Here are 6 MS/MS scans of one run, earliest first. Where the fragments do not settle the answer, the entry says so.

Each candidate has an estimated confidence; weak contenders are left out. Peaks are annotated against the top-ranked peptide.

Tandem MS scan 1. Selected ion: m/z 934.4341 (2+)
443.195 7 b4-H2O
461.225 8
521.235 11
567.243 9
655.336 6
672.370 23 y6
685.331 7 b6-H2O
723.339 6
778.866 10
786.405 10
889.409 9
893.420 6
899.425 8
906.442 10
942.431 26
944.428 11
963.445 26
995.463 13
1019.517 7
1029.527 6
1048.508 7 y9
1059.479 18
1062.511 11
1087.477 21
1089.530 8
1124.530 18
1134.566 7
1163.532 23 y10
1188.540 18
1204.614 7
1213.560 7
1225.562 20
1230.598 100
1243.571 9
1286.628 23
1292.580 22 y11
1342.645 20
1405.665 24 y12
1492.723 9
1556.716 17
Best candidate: EIAM[Oxidation]LEDDFNPNSINK selected as M+2
Estimated confidence: strong

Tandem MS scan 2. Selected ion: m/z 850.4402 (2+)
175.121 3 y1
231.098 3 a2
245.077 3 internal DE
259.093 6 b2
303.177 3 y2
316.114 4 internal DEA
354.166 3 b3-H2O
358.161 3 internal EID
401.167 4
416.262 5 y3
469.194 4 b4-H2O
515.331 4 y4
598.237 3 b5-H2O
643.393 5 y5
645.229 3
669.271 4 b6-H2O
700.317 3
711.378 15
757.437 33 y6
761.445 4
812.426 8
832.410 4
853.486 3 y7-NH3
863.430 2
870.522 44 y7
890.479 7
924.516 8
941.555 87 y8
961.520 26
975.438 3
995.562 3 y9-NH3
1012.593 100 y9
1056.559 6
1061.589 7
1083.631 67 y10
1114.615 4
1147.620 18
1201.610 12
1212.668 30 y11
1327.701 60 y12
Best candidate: EEIDEAAALNQVIQR selected as M+1
Estimated confidence: very strong

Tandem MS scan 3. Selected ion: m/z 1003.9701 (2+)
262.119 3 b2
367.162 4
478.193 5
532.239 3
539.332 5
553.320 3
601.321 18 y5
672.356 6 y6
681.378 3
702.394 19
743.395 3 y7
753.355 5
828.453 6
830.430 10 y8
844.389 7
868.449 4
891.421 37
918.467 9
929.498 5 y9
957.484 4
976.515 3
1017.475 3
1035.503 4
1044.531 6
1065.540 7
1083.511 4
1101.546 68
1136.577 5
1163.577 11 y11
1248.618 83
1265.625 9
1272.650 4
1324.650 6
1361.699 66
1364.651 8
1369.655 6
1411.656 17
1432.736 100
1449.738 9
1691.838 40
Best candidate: FNFWSC[Carbamidomethyl]SFVSAAPEVEK selected as M+2
Estimated confidence: strong

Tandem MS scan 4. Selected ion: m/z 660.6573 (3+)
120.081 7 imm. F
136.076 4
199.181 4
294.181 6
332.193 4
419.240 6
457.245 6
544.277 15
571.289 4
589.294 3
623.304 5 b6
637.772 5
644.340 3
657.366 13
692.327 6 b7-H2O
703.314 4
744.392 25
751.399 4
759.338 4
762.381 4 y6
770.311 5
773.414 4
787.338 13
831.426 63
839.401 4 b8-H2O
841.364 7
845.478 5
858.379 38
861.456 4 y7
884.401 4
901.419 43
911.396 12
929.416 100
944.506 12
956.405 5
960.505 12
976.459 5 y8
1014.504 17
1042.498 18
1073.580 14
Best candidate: THAEIASFFDVENMLQK
Estimated confidence: moderate

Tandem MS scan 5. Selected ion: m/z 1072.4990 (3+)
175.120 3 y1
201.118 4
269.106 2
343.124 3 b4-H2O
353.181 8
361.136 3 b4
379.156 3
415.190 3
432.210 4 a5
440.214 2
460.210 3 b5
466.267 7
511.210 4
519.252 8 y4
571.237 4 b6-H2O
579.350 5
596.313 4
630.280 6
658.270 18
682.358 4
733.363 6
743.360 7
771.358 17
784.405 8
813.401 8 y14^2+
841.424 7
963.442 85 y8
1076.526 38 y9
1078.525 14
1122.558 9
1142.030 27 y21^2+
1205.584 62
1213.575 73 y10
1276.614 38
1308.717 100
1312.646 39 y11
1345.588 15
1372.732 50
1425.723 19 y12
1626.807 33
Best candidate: TDSGVEGEGVGEGDDAIAEIVHISEIDESQR selected as M+2
Estimated confidence: strong

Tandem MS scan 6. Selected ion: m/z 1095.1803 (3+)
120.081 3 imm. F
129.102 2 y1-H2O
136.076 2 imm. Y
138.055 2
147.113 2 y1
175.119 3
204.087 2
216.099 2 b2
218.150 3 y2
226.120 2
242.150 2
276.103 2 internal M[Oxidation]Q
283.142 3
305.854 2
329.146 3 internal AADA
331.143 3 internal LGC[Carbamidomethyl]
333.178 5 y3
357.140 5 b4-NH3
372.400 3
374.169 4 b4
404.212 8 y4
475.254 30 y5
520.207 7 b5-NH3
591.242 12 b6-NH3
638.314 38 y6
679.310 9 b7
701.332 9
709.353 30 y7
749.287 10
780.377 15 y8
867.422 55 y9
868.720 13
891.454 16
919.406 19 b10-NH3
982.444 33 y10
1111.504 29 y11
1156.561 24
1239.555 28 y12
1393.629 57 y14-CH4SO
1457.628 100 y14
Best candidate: QSSAYAASGLGC[Carbamidomethyl]LAEVFLAM[Oxidation]QEDSAAYAADAK selected as M+1
Estimated confidence: very strong
Source protein: HEAT repeat-containing protein (BN1205_024070, B9PGR6)

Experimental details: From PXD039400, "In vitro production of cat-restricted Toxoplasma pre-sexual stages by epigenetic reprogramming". Organisms in this study: Homo sapiens and Toxoplasma gondii RH. The sample: strain: RH AP2XII-1 mAID / AP2XI-2 mAID; material: infected human foreskin fibroblast cells; genotype: AP2XII-1 and AP2XI-2 conditional double knockdown (auxin-inducible degron); treatment: indole-3-acetic acid (AP2 depletion); time: 48 h; medium: DMEM with 10% fetal bovine serum. enzyme=trypsin. Instrument of acquisition: Q Exactive HF.